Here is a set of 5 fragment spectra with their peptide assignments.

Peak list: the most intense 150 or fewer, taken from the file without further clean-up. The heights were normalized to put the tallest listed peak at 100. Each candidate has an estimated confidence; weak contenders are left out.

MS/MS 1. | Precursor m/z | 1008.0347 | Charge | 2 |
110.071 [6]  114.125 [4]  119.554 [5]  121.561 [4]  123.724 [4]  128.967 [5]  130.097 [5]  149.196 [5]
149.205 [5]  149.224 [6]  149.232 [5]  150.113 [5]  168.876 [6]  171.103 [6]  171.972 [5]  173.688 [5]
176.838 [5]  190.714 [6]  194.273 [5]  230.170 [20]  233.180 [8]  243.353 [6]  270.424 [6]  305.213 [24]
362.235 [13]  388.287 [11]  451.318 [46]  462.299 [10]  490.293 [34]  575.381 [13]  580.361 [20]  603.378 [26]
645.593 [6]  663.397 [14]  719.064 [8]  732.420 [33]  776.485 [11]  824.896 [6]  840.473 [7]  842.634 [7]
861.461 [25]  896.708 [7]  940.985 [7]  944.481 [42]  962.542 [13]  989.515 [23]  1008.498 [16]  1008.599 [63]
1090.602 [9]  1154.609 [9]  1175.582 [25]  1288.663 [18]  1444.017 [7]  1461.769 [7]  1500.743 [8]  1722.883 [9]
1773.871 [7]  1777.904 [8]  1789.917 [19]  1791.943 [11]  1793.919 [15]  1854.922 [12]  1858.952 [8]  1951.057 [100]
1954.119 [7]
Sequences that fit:
1) [+304.2071]-GQIEEQGELM[+15.9949]EK[+304.2071] - 99%
Explained intensity: 43%
Assignments:
* 305.21 = whole tag
* 362.24 = b1
* 451.32 = y1
* 462.30 = a2
* 490.29 = b2
* 575.38 = a3
* 580.36 = y2
* 603.38 = b3
* 663.40 = y3-CH4SO
* 732.42 = b4
* 776.49 = y4-CH4SO
* 840.47 = y4
* 861.46 = b5
* 962.54 = y6-CH4SO
* 989.52 = b6
* 1090.60 = y7-CH4SO
* 1154.61 = y7
* 1175.58 = b8
* 1288.66 = b9
* 1461.77 = y10-CH4SO
* 1500.74 = b11-CH4SO

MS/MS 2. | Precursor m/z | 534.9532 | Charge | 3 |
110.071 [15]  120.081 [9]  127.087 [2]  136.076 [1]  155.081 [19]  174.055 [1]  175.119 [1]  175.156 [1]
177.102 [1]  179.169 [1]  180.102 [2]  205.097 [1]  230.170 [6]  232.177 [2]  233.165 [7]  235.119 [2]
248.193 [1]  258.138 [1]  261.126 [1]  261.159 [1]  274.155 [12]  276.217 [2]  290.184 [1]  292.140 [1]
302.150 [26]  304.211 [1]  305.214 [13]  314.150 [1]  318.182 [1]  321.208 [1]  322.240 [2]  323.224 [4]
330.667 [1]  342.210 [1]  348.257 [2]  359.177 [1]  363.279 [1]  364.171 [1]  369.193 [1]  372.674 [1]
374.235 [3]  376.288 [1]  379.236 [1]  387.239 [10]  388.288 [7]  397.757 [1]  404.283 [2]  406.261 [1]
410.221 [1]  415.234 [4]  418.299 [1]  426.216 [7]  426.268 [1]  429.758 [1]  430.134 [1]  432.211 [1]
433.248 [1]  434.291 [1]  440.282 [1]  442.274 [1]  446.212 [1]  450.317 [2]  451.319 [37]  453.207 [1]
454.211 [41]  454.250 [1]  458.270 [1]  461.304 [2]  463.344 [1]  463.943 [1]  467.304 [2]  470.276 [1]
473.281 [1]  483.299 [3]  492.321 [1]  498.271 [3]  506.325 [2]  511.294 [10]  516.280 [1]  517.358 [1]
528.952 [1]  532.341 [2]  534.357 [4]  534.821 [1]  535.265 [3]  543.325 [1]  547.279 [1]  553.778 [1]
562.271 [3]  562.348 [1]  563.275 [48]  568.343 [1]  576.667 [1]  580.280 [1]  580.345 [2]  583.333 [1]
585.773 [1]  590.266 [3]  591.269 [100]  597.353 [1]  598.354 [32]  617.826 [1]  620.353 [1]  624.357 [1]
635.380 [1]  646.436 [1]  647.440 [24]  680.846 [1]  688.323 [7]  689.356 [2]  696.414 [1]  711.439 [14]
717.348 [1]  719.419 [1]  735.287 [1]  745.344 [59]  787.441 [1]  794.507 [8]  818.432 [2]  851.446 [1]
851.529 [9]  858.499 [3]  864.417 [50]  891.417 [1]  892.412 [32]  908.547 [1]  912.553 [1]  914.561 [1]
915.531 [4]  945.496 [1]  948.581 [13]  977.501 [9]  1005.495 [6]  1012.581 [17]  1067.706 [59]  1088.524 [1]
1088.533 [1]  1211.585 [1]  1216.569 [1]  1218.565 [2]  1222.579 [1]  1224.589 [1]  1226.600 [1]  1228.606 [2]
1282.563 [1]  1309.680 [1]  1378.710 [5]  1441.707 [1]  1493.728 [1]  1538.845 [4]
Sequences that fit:
1) [+304.2071]-C[+45.9877]HPGFIM[+15.9949]K[+304.2071] - 90%
Assignments:
* 110.07 = immonium H
* 120.08 = immonium F
* 127.09 = internal PG-CO
* 155.08 = internal PG
* 177.10 = internal GF-CO
* 205.10 = internal GF
* 233.17 = internal FI-CO
* 235.12 = internal HP
* 261.13 = internal IM[+15.9949]
* 261.16 = internal FI
* 292.14 = internal HPG
* 302.15 = internal PGF
* 305.21 = whole tag
* 318.18 = internal GFI
* 364.17 = b4-H2O++
* 397.76 = y4-CH4SO++
* 415.23 = internal PGFI
* 426.22 = a1
* 426.27 = y5-CH4SO++
* 429.76 = y4++
* 434.29 = y1-NH3
* 451.32 = y1
* 454.21 = b1
* 458.27 = y5++
* 528.95 = precursor-H2O+++
* 534.36 = y2-CH4SO
* 562.27 = internal PGFIM[+15.9949]
* 563.28 = a2
* 580.35 = y2-H2O
* 591.27 = b2
* 598.35 = y2
* 647.44 = y3-CH4SO
* 688.32 = b3
* 711.44 = y3
* 717.35 = a4
* 745.34 = b4
* 794.51 = y4-CH4SO
* 851.53 = y5-CH4SO
* 858.50 = y4
* 864.42 = a5
* 892.41 = b5
* 915.53 = y5
* 948.58 = y6-CH4SO
* 977.50 = a6
* 1005.50 = b6
* 1012.58 = y6
* 1088.53 = b7-CH4SO

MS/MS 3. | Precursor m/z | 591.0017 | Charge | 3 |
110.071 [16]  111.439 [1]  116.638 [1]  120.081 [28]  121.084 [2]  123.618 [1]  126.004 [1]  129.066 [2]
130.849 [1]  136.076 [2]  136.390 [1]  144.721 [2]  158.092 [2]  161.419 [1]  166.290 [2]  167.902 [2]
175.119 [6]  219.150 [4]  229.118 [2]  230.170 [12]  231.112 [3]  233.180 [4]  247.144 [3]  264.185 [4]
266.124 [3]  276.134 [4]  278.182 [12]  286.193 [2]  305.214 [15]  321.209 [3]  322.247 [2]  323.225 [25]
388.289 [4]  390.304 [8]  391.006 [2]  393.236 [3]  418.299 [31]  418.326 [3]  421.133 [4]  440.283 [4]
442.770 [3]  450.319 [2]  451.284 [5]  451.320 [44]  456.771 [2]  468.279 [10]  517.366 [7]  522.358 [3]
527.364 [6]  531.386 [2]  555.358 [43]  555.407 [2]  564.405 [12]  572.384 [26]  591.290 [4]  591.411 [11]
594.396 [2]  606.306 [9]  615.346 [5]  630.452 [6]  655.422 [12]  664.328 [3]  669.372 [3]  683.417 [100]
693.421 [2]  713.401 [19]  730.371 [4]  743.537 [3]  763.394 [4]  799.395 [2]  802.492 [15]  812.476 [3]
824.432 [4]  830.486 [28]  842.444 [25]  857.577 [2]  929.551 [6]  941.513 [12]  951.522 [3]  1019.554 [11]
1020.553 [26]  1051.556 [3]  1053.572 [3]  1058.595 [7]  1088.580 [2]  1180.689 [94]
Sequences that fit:
1) [+304.2071]-IHQFVEC[+45.9877]LK[+304.2071] - 90%
Assignments:
* 110.07 = immonium H
* 120.08 = immonium F
* 121.08 = immonium F isotope
* 219.15 = internal FV-CO
* 229.12 = internal VE
* 247.14 = internal FV
* 266.12 = internal HQ
* 276.13 = internal QF
* 278.18 = b2++
* 305.21 = whole tag
* 390.30 = a1
* 418.30 = b1
* 451.32 = y1
* 456.77 = b5-NH3++
* 527.36 = a2
* 555.36 = b2
* 564.41 = y2
* 655.42 = a3
* 683.42 = b3
* 713.40 = y3
* 802.49 = a4
* 812.48 = b4-H2O
* 824.43 = y4-H2O
* 830.49 = b4
* 842.44 = y4
* 929.55 = b5
* 941.51 = y5
* 1058.60 = b6
* 1088.58 = y6

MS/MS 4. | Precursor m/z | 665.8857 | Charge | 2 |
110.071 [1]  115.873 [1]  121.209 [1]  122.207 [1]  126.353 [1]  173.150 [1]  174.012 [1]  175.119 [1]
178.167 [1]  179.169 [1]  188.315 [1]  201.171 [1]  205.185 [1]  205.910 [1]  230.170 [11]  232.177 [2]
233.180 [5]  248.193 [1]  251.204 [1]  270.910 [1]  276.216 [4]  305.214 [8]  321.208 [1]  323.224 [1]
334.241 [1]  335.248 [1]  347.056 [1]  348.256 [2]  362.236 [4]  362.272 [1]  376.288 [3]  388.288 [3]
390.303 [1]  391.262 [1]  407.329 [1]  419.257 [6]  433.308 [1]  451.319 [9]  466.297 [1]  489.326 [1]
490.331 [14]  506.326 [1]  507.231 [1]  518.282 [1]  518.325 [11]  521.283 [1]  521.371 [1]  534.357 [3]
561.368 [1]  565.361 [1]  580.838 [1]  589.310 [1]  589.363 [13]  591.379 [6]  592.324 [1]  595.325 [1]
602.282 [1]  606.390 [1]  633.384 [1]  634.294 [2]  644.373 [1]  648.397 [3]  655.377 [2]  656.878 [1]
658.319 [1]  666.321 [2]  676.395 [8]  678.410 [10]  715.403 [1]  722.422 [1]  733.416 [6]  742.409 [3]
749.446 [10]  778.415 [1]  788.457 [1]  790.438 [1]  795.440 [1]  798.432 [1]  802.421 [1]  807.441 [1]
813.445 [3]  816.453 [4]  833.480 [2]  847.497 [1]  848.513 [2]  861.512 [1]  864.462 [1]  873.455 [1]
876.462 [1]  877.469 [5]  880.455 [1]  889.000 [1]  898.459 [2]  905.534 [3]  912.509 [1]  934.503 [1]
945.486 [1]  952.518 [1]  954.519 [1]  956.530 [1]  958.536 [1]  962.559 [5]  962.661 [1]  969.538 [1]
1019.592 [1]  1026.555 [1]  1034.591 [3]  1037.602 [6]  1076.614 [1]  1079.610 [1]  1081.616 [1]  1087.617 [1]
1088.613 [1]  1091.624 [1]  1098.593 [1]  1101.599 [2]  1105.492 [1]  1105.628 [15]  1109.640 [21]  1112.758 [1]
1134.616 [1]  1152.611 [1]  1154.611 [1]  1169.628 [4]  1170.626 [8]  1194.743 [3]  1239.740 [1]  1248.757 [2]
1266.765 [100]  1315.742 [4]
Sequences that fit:
1) [+304.2071]-GGVASGM[+15.9949]K[+304.2071] - 99%
Explained intensity: 35%
Assignments:
* 305.21 = whole tag
* 334.24 = a1
* 362.24 = b1
* 391.26 = a2
* 419.26 = b2
* 433.31 = y1-H2O
* 451.32 = y1
* 490.33 = a3
* 518.33 = b3
* 534.36 = y2-CH4SO
* 561.37 = a4
* 589.36 = b4
* 591.38 = y3-CH4SO
* 648.40 = a5
* 655.38 = y3
* 656.88 = precursor-H2O++
* 676.40 = b5
* 678.41 = y4-CH4SO
* 715.40 = b6-H2O
* 733.42 = b6
* 742.41 = y4
* 749.45 = y5-CH4SO
* 795.44 = y5-H2O
* 813.45 = y5
* 816.45 = b7-CH4SO
* 848.51 = y6-CH4SO
* 880.46 = b7
* 905.53 = y7-CH4SO
* 912.51 = y6
* 969.54 = y7

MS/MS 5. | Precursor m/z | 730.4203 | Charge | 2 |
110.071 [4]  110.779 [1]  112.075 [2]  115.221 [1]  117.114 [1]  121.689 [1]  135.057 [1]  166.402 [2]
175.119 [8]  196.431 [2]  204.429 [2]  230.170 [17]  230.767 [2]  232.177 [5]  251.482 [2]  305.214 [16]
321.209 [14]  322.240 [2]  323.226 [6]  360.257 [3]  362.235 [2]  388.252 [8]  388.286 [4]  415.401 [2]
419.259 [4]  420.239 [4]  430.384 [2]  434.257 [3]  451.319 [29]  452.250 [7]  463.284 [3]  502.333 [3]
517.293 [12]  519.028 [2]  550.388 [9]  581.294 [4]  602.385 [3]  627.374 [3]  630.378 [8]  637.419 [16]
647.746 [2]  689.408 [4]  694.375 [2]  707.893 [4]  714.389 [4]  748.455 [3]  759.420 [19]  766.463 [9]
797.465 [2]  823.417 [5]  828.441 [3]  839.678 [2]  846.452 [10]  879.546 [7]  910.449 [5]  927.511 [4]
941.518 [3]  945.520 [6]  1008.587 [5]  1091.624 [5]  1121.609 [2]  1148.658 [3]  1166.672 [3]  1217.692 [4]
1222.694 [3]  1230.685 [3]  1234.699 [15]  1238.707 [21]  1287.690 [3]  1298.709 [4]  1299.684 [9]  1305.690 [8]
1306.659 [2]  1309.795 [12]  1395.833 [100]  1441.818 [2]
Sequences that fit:
1) [+304.2071]-M[+15.9949]ELESVK[+304.2071] - 99%
Explained intensity: 33%
Assignments:
* 305.21 = whole tag
* 451.32 = y1
* 452.25 = b1
* 517.29 = b2-CH4SO
* 550.39 = y2
* 581.29 = b2
* 630.38 = b3-CH4SO
* 637.42 = y3
* 694.38 = b3
* 748.46 = y4-H2O
* 759.42 = b4-CH4SO
* 766.46 = y4
* 823.42 = b4
* 846.45 = b5-CH4SO
* 879.55 = y5
* 910.45 = b5
* 945.52 = b6-CH4SO
* 1008.59 = y6

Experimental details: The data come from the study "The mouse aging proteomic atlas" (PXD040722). Source organism: Mus musculus. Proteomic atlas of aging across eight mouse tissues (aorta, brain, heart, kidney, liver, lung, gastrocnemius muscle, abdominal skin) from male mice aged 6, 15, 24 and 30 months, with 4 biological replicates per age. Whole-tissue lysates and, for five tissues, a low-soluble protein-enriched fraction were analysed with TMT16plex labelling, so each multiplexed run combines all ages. Proteolysis: trypsin. Mass spectrometer: Orbitrap Fusion Lumos.